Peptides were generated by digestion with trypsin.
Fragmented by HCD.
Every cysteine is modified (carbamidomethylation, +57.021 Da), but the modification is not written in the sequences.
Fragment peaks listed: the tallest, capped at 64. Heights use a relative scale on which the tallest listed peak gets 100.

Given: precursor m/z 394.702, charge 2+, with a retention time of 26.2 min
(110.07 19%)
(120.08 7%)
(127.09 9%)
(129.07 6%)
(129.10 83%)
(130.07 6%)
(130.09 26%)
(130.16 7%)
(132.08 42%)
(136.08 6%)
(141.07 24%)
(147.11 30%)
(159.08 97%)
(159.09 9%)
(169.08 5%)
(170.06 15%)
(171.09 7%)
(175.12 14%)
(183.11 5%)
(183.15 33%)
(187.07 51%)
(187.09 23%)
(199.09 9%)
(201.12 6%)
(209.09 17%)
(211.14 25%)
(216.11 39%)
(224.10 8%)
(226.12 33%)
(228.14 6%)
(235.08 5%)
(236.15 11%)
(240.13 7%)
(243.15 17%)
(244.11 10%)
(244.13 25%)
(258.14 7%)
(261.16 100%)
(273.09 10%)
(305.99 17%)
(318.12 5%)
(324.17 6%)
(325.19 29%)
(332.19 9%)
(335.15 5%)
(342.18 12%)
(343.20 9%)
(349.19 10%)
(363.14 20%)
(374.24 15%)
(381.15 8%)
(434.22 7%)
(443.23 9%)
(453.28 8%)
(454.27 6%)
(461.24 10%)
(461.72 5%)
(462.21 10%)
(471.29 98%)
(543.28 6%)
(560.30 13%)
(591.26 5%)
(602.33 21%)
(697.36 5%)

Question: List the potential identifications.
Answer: DAMPINK (prob. 99%)

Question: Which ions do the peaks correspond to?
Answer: 129.10 = y1-H2O | 130.09 = y1-NH3 | 147.11 = y1 | 159.08 = a2 | 183.15 = int PI-CO | 187.07 = b2 | 211.14 = int PI | 228.14 = int IN | 236.15 = y4^2 | 243.15 = y2-H2O | 244.13 = y2-NH3 | 261.16 = y2 | 325.19 = int PIN | 342.18 = int MPI | 374.24 = y3 | 453.28 = y4-H2O | 471.29 = y4 | 602.33 = y5

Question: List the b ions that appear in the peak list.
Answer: b2.

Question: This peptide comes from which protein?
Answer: ATP-dependent zinc metalloprotease YME1L1 (YME1L1, Q96TA2), residues 612 to 618.

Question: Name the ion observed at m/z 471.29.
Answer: The m/z 471.29 peak is y4, meaning the last 4 residues (PINK), charge 1+.

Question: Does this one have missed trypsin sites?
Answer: None.